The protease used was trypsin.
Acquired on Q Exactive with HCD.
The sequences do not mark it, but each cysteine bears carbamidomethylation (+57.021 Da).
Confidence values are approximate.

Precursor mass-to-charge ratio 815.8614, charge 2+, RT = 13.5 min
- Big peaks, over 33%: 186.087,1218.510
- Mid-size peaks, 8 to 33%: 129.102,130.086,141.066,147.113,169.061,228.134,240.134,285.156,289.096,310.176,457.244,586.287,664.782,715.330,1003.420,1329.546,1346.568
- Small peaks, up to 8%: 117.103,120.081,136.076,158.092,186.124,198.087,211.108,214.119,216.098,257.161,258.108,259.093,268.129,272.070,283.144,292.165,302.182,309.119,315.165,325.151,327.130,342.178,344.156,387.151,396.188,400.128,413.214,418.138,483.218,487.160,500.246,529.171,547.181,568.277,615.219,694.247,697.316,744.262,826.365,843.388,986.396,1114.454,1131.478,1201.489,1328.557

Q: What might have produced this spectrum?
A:
1. ANVQSQCQEEFYK: high, 99%

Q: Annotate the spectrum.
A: [(120.08, "imm(F)"), (129.10, "y1-18"), (130.09, "y1-17"), (136.08, "imm(Y)"), (147.11, "y1"), (158.09, "a2"), (169.06, "b2-17"), (186.09, "b2"), (186.12, "NV-28 internal"), (198.09, "QS-18 internal"), (214.12, "NV internal"), (216.10, "QS internal"), (228.13, "VQ internal"), (257.16, "a3"), (258.11, "QE internal"), (259.09, "EE internal"), (268.13, "b3-17"), (285.16, "b3"), (289.10, "QC internal"), (292.17, "y2-18"), (310.18, "y2"), (315.17, "VQS internal"), (342.18, "NVQ internal"), (344.16, "QSQ internal"), (387.15, "QEE internal"), (396.19, "b4-17"), (400.13, "CQE-18 internal"), (413.21, "b4"), (418.14, "CQE internal"), (457.24, "y3"), (483.22, "b5-17"), (500.25, "b5"), (547.18, "CQEE internal"), (568.28, "y4-18"), (586.29, "y4"), (664.78, "y10-18^2"), (697.32, "y5-18"), (715.33, "y5"), (826.37, "y6-17"), (843.39, "y6"), (986.40, "y7-17"), (1003.42, "y7"), (1114.45, "y8-17"), (1131.48, "y8"), (1201.49, "y9-17"), (1218.51, "y9"), (1328.56, "y10-18"), (1329.55, "y10-17"), (1346.57, "y10")]

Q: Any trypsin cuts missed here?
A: The peptide contains none.

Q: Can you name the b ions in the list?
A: b2, b3, b4 and b5.

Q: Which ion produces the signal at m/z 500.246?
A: Ion: b5. m/z: 500.246. Corresponds to the first 5 residues (ANVQS), charge 1+.